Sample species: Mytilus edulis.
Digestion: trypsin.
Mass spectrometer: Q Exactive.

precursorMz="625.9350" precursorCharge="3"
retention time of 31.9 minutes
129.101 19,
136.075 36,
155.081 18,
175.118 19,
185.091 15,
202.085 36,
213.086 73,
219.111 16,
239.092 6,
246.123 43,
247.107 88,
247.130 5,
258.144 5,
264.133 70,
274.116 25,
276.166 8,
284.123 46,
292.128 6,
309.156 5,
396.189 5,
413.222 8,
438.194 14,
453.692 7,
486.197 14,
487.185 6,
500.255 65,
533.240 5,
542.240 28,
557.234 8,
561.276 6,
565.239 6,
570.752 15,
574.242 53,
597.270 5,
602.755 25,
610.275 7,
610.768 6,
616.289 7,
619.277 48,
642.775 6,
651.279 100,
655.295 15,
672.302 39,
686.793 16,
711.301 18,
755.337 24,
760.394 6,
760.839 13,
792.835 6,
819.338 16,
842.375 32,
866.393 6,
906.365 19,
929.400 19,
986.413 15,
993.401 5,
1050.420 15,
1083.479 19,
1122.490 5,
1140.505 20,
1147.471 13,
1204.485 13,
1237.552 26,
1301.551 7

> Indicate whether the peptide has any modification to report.
Modified: yes (oxidation on M12).

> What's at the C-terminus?
Arginine [R].

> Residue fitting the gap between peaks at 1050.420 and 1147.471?
The distance between the peaks is 97.051, which fits the residue mass of proline (P), 97.053.

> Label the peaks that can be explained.
- imm Y, 136.075
- PG internal, 155.081
- y1, 175.118
- PD-CO internal, 185.091
- PD internal, 213.086
- a2, 264.133
- b2-H2O, 274.116
- y2, 276.166
- PDA internal, 284.123
- b2, 292.128
- PGPG internal, 309.156
- PGPGS internal, 396.189
- y3, 413.222
- PDAPG internal, 438.194
- y8²⁺, 453.692
- b4-H2O, 486.197
- b4-NH3, 487.185
- y4, 500.255
- y11-CH4SO²⁺, 542.240
- b5-H2O, 557.234
- y11-H2O²⁺, 565.239
- y12-CH4SO²⁺, 570.752
- y11²⁺, 574.242
- y5-H2O, 597.270
- y12²⁺, 602.755
- y13-CH4SO²⁺, 619.277
- y13²⁺, 651.279
- b6, 672.302
- y14²⁺, 686.793
- b7-H2O, 711.301
- y7-CH4SO, 755.337
- y16-CH4SO²⁺, 760.839
- y16²⁺, 792.835
- y7, 819.338
- y8-CH4SO, 842.375
- y8, 906.365
- y9-CH4SO, 929.400
- y9, 993.401
- y10, 1050.420
- y11-CH4SO, 1083.479
- y12-CH4SO, 1140.505
- y11, 1147.471
- b12, 1204.485
- y13-CH4SO, 1237.552
- y13, 1301.551

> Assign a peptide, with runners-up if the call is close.
#1 QYPDAPGPGSSM[+15.9949]GDSHTR - high, 99%

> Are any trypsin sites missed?
There are none.

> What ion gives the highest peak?
m/z 651.279 is identified as y13²⁺, representing the last 13 residues (PGPGSSMGDSHTR), charge 2+.